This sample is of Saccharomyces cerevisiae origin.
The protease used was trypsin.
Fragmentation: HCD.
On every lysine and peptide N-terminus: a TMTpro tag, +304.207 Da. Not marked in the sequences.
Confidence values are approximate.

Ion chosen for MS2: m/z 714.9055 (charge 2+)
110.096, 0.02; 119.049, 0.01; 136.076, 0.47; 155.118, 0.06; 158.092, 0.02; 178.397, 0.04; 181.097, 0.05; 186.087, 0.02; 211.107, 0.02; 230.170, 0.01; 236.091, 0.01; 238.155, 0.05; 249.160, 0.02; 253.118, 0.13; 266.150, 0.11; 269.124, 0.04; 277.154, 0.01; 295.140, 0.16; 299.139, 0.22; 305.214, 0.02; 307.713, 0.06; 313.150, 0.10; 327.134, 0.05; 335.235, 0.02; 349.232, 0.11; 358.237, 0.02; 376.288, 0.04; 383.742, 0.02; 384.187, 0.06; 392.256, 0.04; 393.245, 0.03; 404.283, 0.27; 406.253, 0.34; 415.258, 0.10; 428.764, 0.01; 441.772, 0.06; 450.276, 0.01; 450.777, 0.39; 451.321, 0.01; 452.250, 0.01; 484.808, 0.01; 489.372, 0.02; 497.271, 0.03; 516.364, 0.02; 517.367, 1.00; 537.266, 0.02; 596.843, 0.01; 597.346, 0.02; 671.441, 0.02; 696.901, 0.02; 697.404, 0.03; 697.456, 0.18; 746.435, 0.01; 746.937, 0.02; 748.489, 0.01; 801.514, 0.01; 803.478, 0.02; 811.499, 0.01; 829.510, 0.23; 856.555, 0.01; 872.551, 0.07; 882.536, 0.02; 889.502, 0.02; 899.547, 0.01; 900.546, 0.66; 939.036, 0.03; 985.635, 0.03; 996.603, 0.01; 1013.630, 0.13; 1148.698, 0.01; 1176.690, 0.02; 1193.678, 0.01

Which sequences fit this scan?
VLPTNAIYYA
Match confidence: high, 99%
Alternative assignments: n/a

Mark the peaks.
ion	m/z
y(2)	253.118
b(1)	404.283
b(2)	517.367
b(5)	829.510
b(6)	900.546
b(7)	1013.630
b(8)	1176.690
b(4)-H2O	697.456
b(5)-H2O	811.499
b(6)-H2O	882.536
b(7)-NH3	996.603
a(1)	376.288
a(2)	489.372
a(5)	801.514
a(6)	872.551
a(7)	985.635
a(8)	1148.698
internal-NA-CO	158.092
internal-NA	186.087
internal-IY-CO	249.160
internal-IY	277.154
internal-PTN-H2O	295.140
internal-YY-CO	299.139
internal-PTN	313.150
internal-YY	327.134
internal-PTNA	384.187
internal-PTNAI	497.271
immonium Y	136.076
whole tag	305.214